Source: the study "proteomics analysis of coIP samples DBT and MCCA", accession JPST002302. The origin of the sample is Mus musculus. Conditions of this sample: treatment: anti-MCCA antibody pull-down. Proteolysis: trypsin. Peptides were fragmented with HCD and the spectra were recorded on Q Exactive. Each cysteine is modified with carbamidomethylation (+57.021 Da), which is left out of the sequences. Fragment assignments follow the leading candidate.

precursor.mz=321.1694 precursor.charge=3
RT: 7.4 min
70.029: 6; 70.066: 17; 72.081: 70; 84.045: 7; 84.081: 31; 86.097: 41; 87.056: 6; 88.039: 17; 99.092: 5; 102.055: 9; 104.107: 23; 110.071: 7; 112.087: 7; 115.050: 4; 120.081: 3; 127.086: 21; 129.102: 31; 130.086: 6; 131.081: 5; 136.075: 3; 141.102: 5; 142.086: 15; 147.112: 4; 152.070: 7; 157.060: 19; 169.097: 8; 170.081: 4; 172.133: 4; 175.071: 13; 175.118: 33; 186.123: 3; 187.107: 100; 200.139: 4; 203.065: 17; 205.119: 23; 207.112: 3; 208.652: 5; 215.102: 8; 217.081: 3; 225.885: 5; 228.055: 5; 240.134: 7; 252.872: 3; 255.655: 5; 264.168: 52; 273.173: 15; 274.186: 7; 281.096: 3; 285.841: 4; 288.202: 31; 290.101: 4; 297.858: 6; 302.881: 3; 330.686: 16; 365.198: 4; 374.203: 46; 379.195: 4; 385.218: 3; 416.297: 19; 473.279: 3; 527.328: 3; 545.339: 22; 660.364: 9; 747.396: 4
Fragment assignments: 175.118 y1, 288.202 y2, 416.297 y3, 208.652 y3^2+, 545.339 y4, 273.173 y4^2+, 660.364 y5, 330.686 y5^2+, 747.396 y6, 374.203 y6^2+, 215.102 b2, 200.139 y3-NH3^2+, 527.328 y4-H2O, 264.168 y4-H2O^2+, 365.198 y6-H2O^2+, 88.039 a1, 187.107 a2, 175.071 int SD-CO, 203.065 int SD, 72.081 imm V, 84.045 imm E-H2O, 84.081 imm K-NH3, 86.097 imm L/I, 102.055 imm E, 112.087 imm R-NH3
Call: DVSDEKLR
Confidence in the match: very strong, 99%
Modified residues: none
Mass error: -1.3 ppm
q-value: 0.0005
Protein match: Citrate synthase, mitochondrial (Cs, Q9CZU6)
Species: Mus musculus
Residues the ladder does not order: D1-V2